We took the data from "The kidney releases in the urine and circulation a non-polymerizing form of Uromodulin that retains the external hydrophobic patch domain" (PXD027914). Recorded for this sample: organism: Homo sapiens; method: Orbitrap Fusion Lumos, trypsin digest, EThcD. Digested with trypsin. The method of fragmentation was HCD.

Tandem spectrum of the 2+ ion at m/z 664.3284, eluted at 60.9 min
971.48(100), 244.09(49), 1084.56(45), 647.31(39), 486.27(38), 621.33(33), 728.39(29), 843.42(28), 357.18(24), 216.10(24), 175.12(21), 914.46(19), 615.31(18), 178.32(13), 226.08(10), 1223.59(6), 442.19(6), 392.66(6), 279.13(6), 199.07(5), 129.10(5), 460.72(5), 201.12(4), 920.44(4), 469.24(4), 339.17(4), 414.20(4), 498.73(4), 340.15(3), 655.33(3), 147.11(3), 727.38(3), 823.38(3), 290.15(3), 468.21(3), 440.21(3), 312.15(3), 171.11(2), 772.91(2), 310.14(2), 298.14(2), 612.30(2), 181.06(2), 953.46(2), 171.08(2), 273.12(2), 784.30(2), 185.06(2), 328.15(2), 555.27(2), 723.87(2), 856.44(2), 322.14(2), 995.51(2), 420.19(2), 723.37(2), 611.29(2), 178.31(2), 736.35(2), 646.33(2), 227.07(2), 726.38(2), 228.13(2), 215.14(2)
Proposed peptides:
- NELGADLEPVDR - 99%
Modifications: none
Explained intensity: 69%
Bonds covered: 9 of 11
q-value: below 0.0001
Interpreted peaks:
971.48(100) y9, 244.09(49) b2, 1084.56(45) y10, 647.31(39) none, 486.27(38) y4, 621.33(33) none, 728.39(29) y6, 843.42(28) y7, 357.18(24) b3, 216.10(24) a2, 175.12(21) y1, 914.46(19) y8, 615.31(18) y5, 178.32(13) none, 226.08(10) b2-H2O, 1223.59(6) none, 442.19(6) none, 392.66(6) none, 279.13(6) none, 199.07(5) none, 129.10(5) none, 460.72(5) none, 201.12(4) none, 920.44(4) none, 469.24(4) y4-NH3, 339.17(4) b3-H2O, 414.20(4) b4, 498.73(4) none, 340.15(3) b3-NH3, 655.33(3) none, 147.11(3) none, 727.38(3) none, 823.38(3) none, 290.15(3) y2, 468.21(3) b5-NH3, 440.21(3) none, 312.15(3) internal PVD, 171.11(2) internal LG, 772.91(2) none, 310.14(2) none, 298.14(2) none, 612.30(2) none, 181.06(2) none, 953.46(2) y9-H2O, 171.08(2) none, 273.12(2) y2-NH3, 784.30(2) none, 185.06(2) none, 328.15(2) none, 555.27(2) none, 723.87(2) none, 856.44(2) none, 322.14(2) none, 995.51(2) none, 420.19(2) none, 723.37(2) none, 611.29(2) none, 178.31(2) none, 736.35(2) none, 646.33(2) none, 227.07(2) b2-NH3, 726.38(2) none, 228.13(2) none, 215.14(2) none